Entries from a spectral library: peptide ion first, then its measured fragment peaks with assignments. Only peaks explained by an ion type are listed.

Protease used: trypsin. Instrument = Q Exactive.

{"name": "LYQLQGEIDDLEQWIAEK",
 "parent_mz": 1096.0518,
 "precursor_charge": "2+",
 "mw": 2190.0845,
 "peaks": [[159.0920,11,"imm W"],[214.1553,19,"int(QL-CO)"],[242.1500,24,"int(QL)"],[249.1596,68,"a2"],[258.1449,10,"y2-H2O"],[276.1554,10,"y2"],[277.1548,40,"b2"],[292.1293,37,"int(YQ)"],[347.1925,57,"y3"],[370.2085,21,"int(QLQ)"],[405.2134,100,"b3"],[460.2766,29,"y4"],[518.2974,7,"b4"],[533.2719,6,"int(YQLQ)"],[646.3566,43,"b5"],[774.4141,11,"y6"],[903.4564,10,"y7"],[1016.5400,9,"y8"],[1131.5659,11,"y9"],[1246.5905,31,"y10"],[1359.6753,26,"y11"],[1545.7445,39,"b13"],[1655.7882,5,"y14-H2O"],[1656.7692,8,"y14-NH3"],[1786.8781,20,"y15"]]}
Confidence: firm